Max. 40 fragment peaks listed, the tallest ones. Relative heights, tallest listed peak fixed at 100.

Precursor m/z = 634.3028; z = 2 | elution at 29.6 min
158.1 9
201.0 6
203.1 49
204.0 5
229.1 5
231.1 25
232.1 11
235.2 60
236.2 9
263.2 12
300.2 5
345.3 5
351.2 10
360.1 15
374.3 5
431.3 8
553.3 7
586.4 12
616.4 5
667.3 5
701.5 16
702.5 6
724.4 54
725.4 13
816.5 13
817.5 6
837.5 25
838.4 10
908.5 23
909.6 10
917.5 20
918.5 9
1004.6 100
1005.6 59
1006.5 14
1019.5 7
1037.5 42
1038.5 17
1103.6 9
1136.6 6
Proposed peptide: MVEAIGNSDGFK
Certainty: firm
Formula: C54H86N14O19S
Theoretical neutral mass: 1266.5914 Da
Mass error: -0.3 ppm
Cleavages seen: 8 of 11
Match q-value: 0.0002
Neutral mass: 1266.591 Da
Fragment ions:
158.1 9 unknown
201.0 6 unknown
203.1 49 a2
204.0 5 unknown
229.1 5 unknown
231.1 25 b2
232.1 11 unknown
235.2 60 unknown
236.2 9 unknown
263.2 12 unknown
300.2 5 unknown
345.3 5 unknown
351.2 10 y3
360.1 15 b3
374.3 5 unknown
431.3 8 b4
553.3 7 y5
586.4 12 unknown
616.4 5 unknown
667.3 5 y6
701.5 16 unknown
702.5 6 unknown
724.4 54 y7
725.4 13 y7 iso1
816.5 13 unknown
817.5 6 unknown
837.5 25 y8
838.4 10 y8 iso1
908.5 23 y9
909.6 10 y9 iso1
917.5 20 b9
918.5 9 b9 iso1
1004.6 100 unknown
1005.6 59 unknown
1006.5 14 unknown
1019.5 7 y10-H2O
1037.5 42 y10
1038.5 17 y10 iso1
1103.6 9 b11-H2O
1136.6 6 y11

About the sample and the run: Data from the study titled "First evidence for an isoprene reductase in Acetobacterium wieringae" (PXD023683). Sample conditions: organism: enrichment culture (Acetobacterium wieringae and Comamonas sp.); material: cells; medium: H2/bicarbonate minimal medium; treatment: no isoprene; time: 10 days. The proteins had been digested by trypsin. The instrument in this experiment was Orbitrap Fusion Lumos; ions were fragmented by HCD. Fragment tolerance: 0.5 m/z.